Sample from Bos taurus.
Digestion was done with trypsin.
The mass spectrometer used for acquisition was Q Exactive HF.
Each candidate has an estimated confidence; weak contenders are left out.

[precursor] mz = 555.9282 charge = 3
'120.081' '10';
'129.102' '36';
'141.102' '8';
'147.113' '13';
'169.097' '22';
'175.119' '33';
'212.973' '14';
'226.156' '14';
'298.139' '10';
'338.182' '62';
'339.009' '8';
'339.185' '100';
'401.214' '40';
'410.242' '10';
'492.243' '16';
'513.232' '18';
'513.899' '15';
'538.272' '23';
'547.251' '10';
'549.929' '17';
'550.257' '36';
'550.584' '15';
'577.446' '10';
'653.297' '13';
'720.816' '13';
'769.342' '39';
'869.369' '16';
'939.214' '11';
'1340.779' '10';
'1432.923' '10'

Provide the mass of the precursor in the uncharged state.
1664.763 Da, found by subtracting 1.00728 from the m/z and multiplying the difference by 3.

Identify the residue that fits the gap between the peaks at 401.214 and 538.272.
The interval measures 137.058 and matches histidine (H), residue mass 137.059.

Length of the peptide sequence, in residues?
A total of 14 residues.

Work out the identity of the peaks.
175.119 y1; 226.156 b2; 298.139 internal PAE; 401.214 y3; 513.232 y13 3+; 538.272 y4; 547.251 y9-H2O 2+; 549.929 p-H2O 3+; 550.257 p-NH3 3+; 653.297 y5; 720.816 y12 2+; 769.342 y13 2+; 869.369 y7

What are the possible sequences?
KPAEEELSEDHPER
Conf.: 99%